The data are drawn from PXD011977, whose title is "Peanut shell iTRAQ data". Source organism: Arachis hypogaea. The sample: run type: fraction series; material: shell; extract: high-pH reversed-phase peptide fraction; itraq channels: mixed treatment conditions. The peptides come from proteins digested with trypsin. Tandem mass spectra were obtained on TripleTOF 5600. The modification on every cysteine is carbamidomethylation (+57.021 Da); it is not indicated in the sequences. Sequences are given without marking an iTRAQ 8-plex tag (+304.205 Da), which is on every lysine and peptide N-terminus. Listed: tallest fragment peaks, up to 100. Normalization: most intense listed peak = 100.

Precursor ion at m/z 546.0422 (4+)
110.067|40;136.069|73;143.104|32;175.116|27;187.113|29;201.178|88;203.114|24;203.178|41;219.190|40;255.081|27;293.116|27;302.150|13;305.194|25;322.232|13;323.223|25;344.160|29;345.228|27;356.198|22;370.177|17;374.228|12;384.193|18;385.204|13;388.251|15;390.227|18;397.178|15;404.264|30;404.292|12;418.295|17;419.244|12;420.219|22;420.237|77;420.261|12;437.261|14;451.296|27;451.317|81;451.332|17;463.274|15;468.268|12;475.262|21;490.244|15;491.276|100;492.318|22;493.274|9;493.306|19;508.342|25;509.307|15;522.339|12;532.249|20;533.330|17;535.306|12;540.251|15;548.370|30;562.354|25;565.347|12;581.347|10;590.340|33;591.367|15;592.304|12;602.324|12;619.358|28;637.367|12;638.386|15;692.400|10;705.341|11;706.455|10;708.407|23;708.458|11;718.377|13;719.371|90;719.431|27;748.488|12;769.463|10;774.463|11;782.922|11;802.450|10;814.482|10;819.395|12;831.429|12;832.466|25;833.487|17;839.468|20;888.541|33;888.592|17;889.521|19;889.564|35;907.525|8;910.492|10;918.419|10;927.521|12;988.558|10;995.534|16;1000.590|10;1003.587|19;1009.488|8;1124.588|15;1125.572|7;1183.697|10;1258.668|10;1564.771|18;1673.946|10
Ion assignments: {"b1": 420.237, "y1": 451.317, "a2": 463.274, "b2": 491.276, "a3": 562.354, "b3": 590.340, "y4": 708.407, "b5": 832.466, "y5": 839.468, "y6": 910.492, "b6": 995.534, "b7": 1124.588}
Peptide candidates:
  DAVELYEFAMAGEK (secure)
PTMs: only the fixed ones; Monoisotopic mass: 2180.1285 Da; Precursor mass error: +5.1 ppm; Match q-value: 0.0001; Neutral mass: 2180.140 Da; Residues whose order the peaks leave open: E4-L5, A11-E13